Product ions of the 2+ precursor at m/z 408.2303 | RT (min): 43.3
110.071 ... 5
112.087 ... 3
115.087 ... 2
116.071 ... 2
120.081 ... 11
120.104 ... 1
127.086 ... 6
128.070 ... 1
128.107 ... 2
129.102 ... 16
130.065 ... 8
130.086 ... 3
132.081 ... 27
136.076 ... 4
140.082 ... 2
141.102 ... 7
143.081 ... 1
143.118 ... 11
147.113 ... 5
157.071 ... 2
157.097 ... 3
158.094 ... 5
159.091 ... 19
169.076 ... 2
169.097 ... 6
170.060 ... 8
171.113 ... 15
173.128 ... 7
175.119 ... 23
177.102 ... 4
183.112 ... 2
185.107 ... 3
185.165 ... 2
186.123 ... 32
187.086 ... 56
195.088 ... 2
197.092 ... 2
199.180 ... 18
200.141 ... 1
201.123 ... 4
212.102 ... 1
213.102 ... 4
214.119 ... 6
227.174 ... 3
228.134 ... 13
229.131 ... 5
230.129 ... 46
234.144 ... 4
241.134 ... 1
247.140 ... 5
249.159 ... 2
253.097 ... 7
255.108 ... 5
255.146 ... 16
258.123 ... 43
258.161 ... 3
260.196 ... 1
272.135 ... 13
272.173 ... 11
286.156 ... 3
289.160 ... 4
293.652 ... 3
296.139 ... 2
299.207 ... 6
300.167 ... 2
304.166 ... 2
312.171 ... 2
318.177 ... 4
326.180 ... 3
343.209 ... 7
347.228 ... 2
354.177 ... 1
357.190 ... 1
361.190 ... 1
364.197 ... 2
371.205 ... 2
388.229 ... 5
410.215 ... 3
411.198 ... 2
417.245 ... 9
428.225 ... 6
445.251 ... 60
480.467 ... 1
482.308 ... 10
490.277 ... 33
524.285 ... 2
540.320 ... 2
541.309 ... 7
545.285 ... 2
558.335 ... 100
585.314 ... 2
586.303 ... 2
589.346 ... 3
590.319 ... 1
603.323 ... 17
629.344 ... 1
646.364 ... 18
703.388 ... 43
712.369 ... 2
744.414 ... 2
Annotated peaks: 175.12 = y1+ +R | 289.16 = y2+ +N | 388.23 = y3+ +V | 445.25 = y4+ +G | 558.34 = y5+ +L | 744.41 = y6+ +W | 258.12 = b2+ +AW | 371.21 = b3+ +L | 428.23 = b4+ +G | 158.09 = y1-NH3+ | 272.14 = y2-NH3+ | 541.31 = y5-NH3+ | 364.20 = y6-NH3++ | 410.22 = b4-H2O+ | 230.13 = a2+ | 343.21 = a3+ | 357.19 = WLG internal | 112.09 = Imm-R-NH3 | 159.09 = Imm-W
Peptide matches:
  AWLGVNR - firm
Modifications: none
Elemental formula: C37H58N12O9
Theoretical neutral mass: 814.4450 Da
Bonds covered: 6 of 6
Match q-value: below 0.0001
Protein: Protein penguin (peng, O61345)
Position in protein: 679-685
Protein's organism: Drosophila melanogaster
Measured neutral mass: 814.446 Da

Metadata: The specimen is from Drosophila melanogaster. Digestion: trypsin. Fragment spectra were generated by HCD and measured on Q Exactive.